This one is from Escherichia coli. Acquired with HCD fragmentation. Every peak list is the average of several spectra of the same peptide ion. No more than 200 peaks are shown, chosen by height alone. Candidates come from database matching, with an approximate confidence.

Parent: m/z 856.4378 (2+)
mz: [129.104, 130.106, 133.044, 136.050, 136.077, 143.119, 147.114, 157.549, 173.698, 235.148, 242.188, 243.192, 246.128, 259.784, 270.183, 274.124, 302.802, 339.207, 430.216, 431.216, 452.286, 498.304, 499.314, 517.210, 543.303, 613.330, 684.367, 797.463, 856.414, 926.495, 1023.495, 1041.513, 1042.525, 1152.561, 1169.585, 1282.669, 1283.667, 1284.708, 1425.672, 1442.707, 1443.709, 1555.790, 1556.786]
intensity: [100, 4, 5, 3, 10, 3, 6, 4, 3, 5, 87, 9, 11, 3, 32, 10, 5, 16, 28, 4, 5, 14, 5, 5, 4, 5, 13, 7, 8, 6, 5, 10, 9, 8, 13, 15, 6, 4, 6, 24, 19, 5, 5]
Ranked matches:
* [Carbamidomethyl]-VLC[Carbamidomethyl]LQDEIADHTLK (confident)
Modified residues: carbamidomethylation on the N-terminus and carbamidomethylation on C3; Chemical formula: C73H122N20O25S; Calculated monoisotopic mass: 1710.8611 Da; Organism: Escherichia coli
Fragment ions: 129.104 a1+, 130.106 a1+ iso1, 133.044 imm. C(cam), 147.114 y1+, 242.188 a2+, 243.192 a2+ iso1, 246.128 int(LC[Carbamidomethyl]-CO), 270.183 b2+, 274.124 int(LC[Carbamidomethyl]), 430.216 b3+, 431.216 b3+ iso1, 498.304 y4+, 499.314 y4+ iso1, 517.210 int(C[Carbamidomethyl]LQD), 543.303 b4+, 613.330 y5+, 684.367 y6+, 797.463 y7+, 926.495 y8+, 1023.495 y9-H2O+, 1041.513 y9+, 1042.525 y9+ iso1, 1152.561 y10-NH3+, 1169.585 y10+, 1282.669 y11+, 1283.667 y11+ iso1, 1425.672 y12-NH3+, 1442.707 y12+, 1443.709 y12+ iso1, 1555.790 y13+, 1556.786 y13+ iso1